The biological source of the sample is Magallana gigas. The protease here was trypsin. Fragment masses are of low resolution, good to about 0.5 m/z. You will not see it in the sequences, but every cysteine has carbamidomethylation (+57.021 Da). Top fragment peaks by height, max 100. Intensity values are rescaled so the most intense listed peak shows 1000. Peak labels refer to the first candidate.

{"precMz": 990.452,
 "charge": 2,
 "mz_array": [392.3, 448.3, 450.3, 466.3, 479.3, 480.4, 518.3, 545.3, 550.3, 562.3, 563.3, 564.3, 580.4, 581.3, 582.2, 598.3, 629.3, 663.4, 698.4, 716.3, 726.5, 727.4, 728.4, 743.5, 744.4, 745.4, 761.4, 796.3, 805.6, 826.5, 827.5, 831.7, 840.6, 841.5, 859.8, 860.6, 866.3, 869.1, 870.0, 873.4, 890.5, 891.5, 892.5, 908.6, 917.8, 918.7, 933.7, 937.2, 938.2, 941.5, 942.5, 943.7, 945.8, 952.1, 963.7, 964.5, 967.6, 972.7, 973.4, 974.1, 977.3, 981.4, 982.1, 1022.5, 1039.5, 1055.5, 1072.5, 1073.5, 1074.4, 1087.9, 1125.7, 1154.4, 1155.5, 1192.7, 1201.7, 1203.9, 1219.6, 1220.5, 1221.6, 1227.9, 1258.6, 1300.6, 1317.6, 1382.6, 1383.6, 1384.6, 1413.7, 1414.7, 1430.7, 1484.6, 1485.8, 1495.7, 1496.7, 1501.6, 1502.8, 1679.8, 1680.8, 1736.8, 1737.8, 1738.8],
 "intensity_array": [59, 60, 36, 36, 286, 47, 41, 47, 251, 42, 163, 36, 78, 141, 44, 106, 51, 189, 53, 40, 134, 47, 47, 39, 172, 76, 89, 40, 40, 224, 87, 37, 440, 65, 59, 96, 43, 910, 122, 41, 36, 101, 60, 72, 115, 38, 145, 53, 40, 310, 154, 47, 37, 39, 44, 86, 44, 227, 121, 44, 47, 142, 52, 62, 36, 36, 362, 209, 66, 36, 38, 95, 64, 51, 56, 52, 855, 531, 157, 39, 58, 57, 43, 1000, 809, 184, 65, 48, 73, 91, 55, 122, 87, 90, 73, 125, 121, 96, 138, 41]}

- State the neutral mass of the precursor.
  The neutral mass is 1978.889 Da, from (m/z − 1.00728) × 2.

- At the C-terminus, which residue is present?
  Residue: lysine (K).

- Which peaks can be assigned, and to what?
  392.3 → y3
479.3 → y4
480.4 → y4 isotope
550.3 → y5
580.4 → b6-H2O
581.3 → b6-NH3
582.2 → b6-NH3 isotope
598.3 → b6
663.4 → y6
743.5 → b7-H2O
744.4 → b7-NH3
745.4 → b7-NH3 isotope
761.4 → b7
826.5 → y7
827.5 → y7 isotope
840.6 → y14 2+
869.1 → y15 2+
890.5 → b8-H2O
891.5 → b8-NH3
892.5 → b8-NH3 isotope
908.6 → b8
933.7 → y16 2+
941.5 → y8
942.5 → y8 isotope
981.4 → prec-H2O 2+
1022.5 → b9-NH3
1039.5 → b9
1055.5 → y9-NH3
1072.5 → y9
1073.5 → y9 isotope
1154.4 → b10
1155.5 → b10 isotope
1201.7 → y10-H2O
1219.6 → y10
1220.5 → y10 isotope
1300.6 → b11-NH3
1317.6 → b11
1382.6 → y11
1383.6 → y11 isotope
1413.7 → b12-NH3
1414.7 → b12-NH3 isotope
1430.7 → b12
1484.6 → b13-NH3
1485.8 → b13-NH3 isotope
1495.7 → y12
1496.7 → y12 isotope
1501.6 → b13
1502.8 → b13 isotope
1679.8 → y14
1680.8 → y14 isotope
1736.8 → y15

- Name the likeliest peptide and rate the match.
  NEGPSLYFMDYLASMNK 99%

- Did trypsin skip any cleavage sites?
  Zero.

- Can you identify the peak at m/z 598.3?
  m/z 598.3: b6, the first 6 residues (NEGPSL), charge 1+.

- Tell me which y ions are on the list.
  y3, y4, y5, y6, y7, y8, y9, y10, y11, y12, y14, y15 and y16.